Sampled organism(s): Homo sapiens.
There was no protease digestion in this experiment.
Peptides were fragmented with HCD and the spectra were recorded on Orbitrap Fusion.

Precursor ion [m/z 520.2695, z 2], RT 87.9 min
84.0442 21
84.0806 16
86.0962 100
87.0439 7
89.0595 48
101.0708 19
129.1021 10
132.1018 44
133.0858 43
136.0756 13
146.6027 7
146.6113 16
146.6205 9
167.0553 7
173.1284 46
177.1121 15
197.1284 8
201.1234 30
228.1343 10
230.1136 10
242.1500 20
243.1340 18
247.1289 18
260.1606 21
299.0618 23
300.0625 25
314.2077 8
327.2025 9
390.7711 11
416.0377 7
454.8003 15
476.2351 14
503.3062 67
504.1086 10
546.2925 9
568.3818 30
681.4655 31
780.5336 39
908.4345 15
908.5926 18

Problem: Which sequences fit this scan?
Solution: SLLSYTQDL
Est. probability: 0.99
Other candidates: none found

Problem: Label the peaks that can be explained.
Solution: 84.0442 is Imm-Q-NH3, 86.0962 is Imm-L/I, 101.0708 is Imm-Q, 132.1018 is y(1), 136.0756 is Imm-Y, 173.1284 is a(2), 201.1234 is b(2), 247.1289 is y(2), 314.2077 is b(3), 476.2351 is y(4), 546.2925 is b(5)-H2O, 908.4345 is b(8)
Looks chimeric with: KLVNILVQL [z=2] - 260.1606 is y(2), 568.3818 is b(5), 681.4655 is b(6), 780.5336 is b(7), 908.5926 is b(8)